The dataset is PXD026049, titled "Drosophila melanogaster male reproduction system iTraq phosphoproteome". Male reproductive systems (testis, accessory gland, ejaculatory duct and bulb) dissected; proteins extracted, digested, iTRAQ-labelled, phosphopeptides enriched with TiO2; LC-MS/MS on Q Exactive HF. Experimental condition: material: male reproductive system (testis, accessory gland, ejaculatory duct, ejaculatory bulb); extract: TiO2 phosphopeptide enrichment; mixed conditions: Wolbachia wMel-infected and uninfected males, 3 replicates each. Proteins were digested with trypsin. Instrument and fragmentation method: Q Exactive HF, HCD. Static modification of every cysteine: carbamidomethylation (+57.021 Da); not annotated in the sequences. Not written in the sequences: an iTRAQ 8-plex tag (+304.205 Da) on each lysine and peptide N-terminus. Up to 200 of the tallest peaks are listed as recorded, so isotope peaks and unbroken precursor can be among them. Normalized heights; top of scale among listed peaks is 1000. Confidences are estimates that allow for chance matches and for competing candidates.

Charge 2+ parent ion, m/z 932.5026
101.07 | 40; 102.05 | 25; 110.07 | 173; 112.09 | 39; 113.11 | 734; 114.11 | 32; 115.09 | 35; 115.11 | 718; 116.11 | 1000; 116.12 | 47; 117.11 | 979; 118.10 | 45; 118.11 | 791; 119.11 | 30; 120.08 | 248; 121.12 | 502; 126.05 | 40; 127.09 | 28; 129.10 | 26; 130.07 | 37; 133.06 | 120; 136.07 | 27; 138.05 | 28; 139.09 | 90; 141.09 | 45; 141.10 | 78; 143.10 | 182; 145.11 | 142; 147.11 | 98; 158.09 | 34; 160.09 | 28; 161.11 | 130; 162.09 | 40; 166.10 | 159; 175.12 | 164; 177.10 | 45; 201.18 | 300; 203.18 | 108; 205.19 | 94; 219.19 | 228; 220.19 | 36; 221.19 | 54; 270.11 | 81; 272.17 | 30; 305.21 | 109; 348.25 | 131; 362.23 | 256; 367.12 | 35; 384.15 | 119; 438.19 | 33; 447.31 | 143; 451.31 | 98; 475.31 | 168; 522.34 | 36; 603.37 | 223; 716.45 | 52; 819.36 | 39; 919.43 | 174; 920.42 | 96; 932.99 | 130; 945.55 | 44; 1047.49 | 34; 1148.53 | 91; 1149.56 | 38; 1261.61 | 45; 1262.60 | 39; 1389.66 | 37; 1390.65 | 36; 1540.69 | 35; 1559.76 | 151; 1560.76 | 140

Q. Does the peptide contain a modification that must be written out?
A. No reportable modification.

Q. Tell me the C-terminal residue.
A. R, that is, arginine.

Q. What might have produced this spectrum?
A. GLQLTQPNTNNFGR
How sure: 99%

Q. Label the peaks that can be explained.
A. [(175.12, "y(1)"), (919.43, "y(8)"), (1047.49, "y(9)"), (1148.53, "y(10)"), (1261.61, "y(11)"), (1389.66, "y(12)"), (362.23, "b(1)"), (475.31, "b(2)"), (603.37, "b(3)"), (716.45, "b(4)"), (945.55, "b(6)"), (158.09, "y(1)-NH3"), (447.31, "a(2)"), (101.07, "immonium Q"), (112.09, "immonium R-NH3"), (305.21, "tag ion"), (113.11, "reporter"), (114.11, "reporter"), (115.11, "reporter"), (116.11, "reporter"), (116.12, "reporter"), (117.11, "reporter"), (118.10, "reporter"), (118.11, "reporter"), (119.11, "reporter"), (121.12, "reporter"), (1262.60, "y(11) 13C"), (1390.65, "y(12) 13C")]

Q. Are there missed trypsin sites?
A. No missed sites.

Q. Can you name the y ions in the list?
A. y1, y8, y9, y10, y11 and y12.

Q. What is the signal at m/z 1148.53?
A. m/z 1148.53 is y(10): the last 10 residues (TQPNTNNFGR), charge 1+.

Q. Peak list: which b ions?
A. b1, b2, b3, b4 and b6.